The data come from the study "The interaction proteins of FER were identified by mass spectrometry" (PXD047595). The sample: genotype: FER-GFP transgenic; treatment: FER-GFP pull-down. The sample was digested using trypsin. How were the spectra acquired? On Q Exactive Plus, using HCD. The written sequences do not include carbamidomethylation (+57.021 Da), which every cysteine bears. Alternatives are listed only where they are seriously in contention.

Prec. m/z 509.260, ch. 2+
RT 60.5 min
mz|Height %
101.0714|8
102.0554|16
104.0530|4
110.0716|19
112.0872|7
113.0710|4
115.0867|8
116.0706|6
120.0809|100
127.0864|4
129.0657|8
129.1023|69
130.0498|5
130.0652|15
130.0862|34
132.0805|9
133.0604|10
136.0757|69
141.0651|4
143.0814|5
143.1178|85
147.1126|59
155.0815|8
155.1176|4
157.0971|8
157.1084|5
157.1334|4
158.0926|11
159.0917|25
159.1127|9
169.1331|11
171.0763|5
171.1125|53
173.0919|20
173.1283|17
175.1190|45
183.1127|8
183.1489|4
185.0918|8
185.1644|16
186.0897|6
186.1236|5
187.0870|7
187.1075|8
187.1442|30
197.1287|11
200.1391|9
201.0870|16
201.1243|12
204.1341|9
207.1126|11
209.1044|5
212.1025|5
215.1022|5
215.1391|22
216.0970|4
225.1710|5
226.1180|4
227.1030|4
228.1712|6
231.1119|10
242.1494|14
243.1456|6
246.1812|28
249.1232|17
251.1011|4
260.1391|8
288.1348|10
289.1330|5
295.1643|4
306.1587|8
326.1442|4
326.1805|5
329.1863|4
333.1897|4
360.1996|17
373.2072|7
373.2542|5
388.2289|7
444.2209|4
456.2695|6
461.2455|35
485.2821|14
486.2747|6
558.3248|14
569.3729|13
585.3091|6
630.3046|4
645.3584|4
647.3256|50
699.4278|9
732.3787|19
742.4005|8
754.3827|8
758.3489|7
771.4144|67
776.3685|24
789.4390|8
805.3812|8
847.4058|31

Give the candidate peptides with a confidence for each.
1) GLAEWTGQR [99%]

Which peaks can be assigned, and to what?
- a2, 143.1178
- b2, 171.1125
- y5, 647.3256
- y1, 175.1190
- y4, 461.2455
- y7, 847.4058
- imm. W, 159.0917
- y6, 776.3685
- y3, 360.1996
- imm. E, 102.0554
- b3, 242.1494
- y1-NH3, 158.0926
- imm. Q, 101.0714
- imm. R-NH3, 112.0872
- y1-H2O, 157.1084
- y4-NH3, 444.2209
- y5-NH3, 630.3046

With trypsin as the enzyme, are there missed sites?
Zero missed sites.

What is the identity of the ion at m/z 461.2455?
mz=461.2455; ion=y4; description=the last 4 residues (TGQR), charge 1+

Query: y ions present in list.
y1, y3, y4, y5, y6 and y7.

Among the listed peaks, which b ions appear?
b2 and b3.